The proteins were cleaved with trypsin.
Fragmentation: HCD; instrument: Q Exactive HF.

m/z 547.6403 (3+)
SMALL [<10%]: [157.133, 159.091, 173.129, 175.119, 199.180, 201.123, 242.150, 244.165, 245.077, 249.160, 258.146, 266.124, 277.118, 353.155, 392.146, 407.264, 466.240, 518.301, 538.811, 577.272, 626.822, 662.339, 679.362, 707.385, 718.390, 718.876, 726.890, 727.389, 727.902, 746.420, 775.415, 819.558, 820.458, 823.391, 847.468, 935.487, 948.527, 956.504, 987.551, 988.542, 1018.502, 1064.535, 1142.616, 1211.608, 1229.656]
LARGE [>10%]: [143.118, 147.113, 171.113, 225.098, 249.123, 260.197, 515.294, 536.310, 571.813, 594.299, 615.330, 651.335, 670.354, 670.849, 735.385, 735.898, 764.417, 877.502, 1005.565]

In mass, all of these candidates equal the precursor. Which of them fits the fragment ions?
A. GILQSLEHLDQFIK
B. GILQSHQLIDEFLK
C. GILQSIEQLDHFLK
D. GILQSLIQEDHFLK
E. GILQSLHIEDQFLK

Candidate B. How many b and y ions match? 10 for A, 15 for B, 10 for C, 10 for D and 10 for E.

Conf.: 99%
Ions assigned:
147.113: y1
260.197: y2
407.264: y3
536.310: y4
651.335: y5
1005.565: y8
1142.616: y9
571.813: y9^2
1229.656: y10
615.330: y10^2
679.362: y11^2
735.898: y12^2
171.113: b2
764.417: b7
877.502: b8
518.301: y4-H2O
746.420: y6-H2O
987.551: y8-H2O
988.542: y8-NH3
670.354: y11-H2O^2
670.849: y11-NH3^2
726.890: y12-H2O^2
727.389: y12-NH3^2
143.118: a2
225.098: internal SH
242.150: internal LQ
245.077: internal DE
249.123: internal EF-CO
266.124: internal HQ
277.118: internal EF
353.155: internal QSH
392.146: internal DEF
466.240: internal LQSH